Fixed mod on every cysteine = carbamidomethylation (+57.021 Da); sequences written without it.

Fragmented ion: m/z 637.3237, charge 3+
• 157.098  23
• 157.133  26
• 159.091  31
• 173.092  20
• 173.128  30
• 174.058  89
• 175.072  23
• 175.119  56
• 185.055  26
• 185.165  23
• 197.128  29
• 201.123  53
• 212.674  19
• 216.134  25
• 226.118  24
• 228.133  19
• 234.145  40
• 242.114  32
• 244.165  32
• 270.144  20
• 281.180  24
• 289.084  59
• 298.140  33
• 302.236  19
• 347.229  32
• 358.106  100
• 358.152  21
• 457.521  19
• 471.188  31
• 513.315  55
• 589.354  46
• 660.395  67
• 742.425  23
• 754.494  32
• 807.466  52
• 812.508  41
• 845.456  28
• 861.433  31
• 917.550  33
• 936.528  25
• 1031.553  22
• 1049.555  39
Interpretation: [Acetyl]-MDSLATSINQFALELSK - 0.99
Elemental formula: C83H136N20O29S
Theoretical neutral mass: 1908.9503 Da
Share of listed intensity explained: 49%
From protein: Serpin B10 (SERPINB10, P48595)
Location: 1-17
Species: Homo sapiens
Precursor neutral mass: 1908.949 Da
Order taken from the database: S3-I8, N9-Q10, L13-E14, S16-K17
Marked peaks: 234.145 -> y2, 347.229 -> y3, 589.354 -> y5, 660.395 -> y6, 807.466 -> y7, 1049.555 -> y9, 174.058 -> b1, 289.084 -> b2, 216.134 -> y2-H2O, 1031.553 -> y9-H2O, 358.106 -> b3-H2O, 471.188 -> b4-H2O, 173.092 -> internal AT, 173.128 -> internal SL-CO, 201.123 -> internal SL, 228.133 -> internal IN

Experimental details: organism=Homo sapiens. Lysates click-reacted with TAMRA-biotin azide, streptavidin agarose enrichment, on-bead reduction, alkylation and trypsin digestion; nanoLC (50 cm PepMap, 155-min ACN gradient) on Orbitrap Fusion Lumos; Sequest HT search in Proteome Discoverer 2.2. Protease: trypsin. For these measurements the instrument was Orbitrap Fusion Lumos and fragmentation was done by HCD.